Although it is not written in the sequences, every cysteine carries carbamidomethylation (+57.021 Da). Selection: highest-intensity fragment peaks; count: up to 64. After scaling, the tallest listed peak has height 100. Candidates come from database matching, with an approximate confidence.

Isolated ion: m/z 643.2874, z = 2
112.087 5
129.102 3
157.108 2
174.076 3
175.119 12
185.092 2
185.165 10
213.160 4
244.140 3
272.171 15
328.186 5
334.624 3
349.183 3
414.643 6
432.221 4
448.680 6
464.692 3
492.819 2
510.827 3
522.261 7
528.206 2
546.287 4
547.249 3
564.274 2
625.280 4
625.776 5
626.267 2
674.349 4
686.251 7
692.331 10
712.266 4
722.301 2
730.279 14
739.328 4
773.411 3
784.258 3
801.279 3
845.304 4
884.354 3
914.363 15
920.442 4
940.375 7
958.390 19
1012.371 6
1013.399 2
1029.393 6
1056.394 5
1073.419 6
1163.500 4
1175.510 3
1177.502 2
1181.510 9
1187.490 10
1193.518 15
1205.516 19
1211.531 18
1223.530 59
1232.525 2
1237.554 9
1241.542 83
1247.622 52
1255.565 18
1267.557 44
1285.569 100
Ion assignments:
1285.569 prec
958.390 y8
175.119 y1
692.331 y6
185.165 a2
940.375 y8-H2O
414.643 y7-NH3^2+
1073.419 y9
112.087 imm(R-NH3)
1056.394 y9-NH3
328.186 b3
432.221 y4-H2O
845.304 y7
213.160 b2
244.140 y2-H2O
547.249 y5-NH3
349.183 y3
528.206 y9-H2O^2+
564.274 y5
157.108 y1-H2O
722.301 b6
Best hit: VIDLDQNTSSR, carrying a calcium ion in place of two protons (+37.947 Da) at an undetermined site
Posterior probability: 90%
Could also be: nothing close
Protein match: Putative Surface associated S-layer protein (NCAV_0187, A0A2K5AP30)
Protein positions: 341-351
Protein's organism: Candidatus Nitrosocaldus

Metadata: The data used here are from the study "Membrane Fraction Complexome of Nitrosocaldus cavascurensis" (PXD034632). In terms of species, the sample is from Candidatus Nitrosocaldus cavascurensis. Sample conditions: material: cell membrane fraction; medium: freshwater medium with 1 mM ammonium chloride and 1 mM pyruvate; setting: bioreactor batch culture at 68 °C, pH 7.0; extract: n-dodecyl-beta-D-maltoside solubilized membrane proteins, blue-native PAGE gel bands. Proteolysis: trypsin. Spectra were acquired on Q Exactive HF. Fragments with a clear isotope pattern were recalculated as singly charged ions.